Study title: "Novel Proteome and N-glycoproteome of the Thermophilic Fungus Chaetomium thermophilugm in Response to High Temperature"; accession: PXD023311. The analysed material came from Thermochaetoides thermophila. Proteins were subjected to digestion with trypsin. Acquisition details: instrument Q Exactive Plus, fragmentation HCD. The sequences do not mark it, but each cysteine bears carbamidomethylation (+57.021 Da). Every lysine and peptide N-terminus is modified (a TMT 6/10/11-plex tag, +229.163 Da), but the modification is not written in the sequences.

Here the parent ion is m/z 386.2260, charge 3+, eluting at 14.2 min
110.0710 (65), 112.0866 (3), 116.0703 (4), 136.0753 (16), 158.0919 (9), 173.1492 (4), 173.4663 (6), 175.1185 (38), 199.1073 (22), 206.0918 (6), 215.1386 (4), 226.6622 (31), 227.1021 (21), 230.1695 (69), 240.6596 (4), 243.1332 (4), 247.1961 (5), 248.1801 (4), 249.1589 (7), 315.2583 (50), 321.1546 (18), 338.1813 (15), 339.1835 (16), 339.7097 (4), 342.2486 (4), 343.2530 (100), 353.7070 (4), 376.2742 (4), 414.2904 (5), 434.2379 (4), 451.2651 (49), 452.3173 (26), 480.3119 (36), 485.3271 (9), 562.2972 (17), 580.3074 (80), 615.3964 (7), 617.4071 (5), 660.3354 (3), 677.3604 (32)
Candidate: LHPELYR 0.99
PTMs: only the fixed ones
Chemical formula: C51[13C]4H86N13[15N]O13
Calculated mass: 1155.6603 Da
Mass error: -3.6 ppm
Bonds covered: 6 of 6
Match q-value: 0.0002
Taxon: Chaetomium thermophilum
Order not fixed by the main ion series: none
Fragment assignments:
110.0710 65 immonium H
112.0866 3 immonium R-NH3
116.0703 4 none
136.0753 16 immonium Y
158.0919 9 y1-NH3
173.1492 4 none
173.4663 6 none
175.1185 38 y1
199.1073 22 internal-PE-CO
206.0918 6 none
215.1386 4 internal-EL-CO
226.6622 31 none
227.1021 21 internal-PE
230.1695 69 cleaved tag
240.6596 4 b2^2
243.1332 4 internal-EL
247.1961 5 none
248.1801 4 none
249.1589 7 none
315.2583 50 a1
321.1546 18 y2-NH3
338.1813 15 y2
339.1835 16 y5^2
339.7097 4 none
342.2486 4 none
343.2530 100 b1
353.7070 4 b4^2
376.2742 4 none
414.2904 5 none
434.2379 4 y3-NH3
451.2651 49 y3
452.3173 26 a2
480.3119 36 b2
485.3271 9 none
562.2972 17 y4-H2O
580.3074 80 y4
615.3964 7 none
617.4071 5 none
660.3354 3 y5-NH3
677.3604 32 y5